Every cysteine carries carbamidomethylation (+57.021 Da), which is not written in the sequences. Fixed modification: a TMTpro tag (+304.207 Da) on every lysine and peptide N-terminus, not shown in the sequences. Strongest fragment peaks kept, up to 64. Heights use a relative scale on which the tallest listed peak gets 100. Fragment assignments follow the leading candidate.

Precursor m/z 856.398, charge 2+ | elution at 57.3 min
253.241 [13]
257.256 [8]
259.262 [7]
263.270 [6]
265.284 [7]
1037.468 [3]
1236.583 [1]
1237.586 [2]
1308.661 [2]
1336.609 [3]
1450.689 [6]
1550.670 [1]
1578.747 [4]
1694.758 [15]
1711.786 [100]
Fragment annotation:
  1037.47 b6
  1237.59 b8 +LS
  1450.69 b10 +VN
  1578.75 b11 +Q
  1711.79 prec
Interpretation: GDRCEDLSVNQD
Reliability: high
Formula: C61[13C]7H111N19[15N]2O28S
Monoisotopic mass: 1710.7804 Da
Bond coverage: 4 of 11
Order not fixed by the main ion series: G1-D6, L7-S8, V9-N10

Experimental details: Source species: Cricetulus griseus. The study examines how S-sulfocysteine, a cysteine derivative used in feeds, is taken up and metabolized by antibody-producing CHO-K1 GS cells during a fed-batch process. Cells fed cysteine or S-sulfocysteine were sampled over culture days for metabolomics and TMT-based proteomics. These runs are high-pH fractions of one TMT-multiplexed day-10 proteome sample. Experimental condition: run type: fraction series; strain: CHO-K1 GS; material: cells; extract: tryptic peptides, high pH reversed-phase fraction; fraction: fraction 1. The enzyme used for digestion was trypsin. Spectra from timsTOF Pro.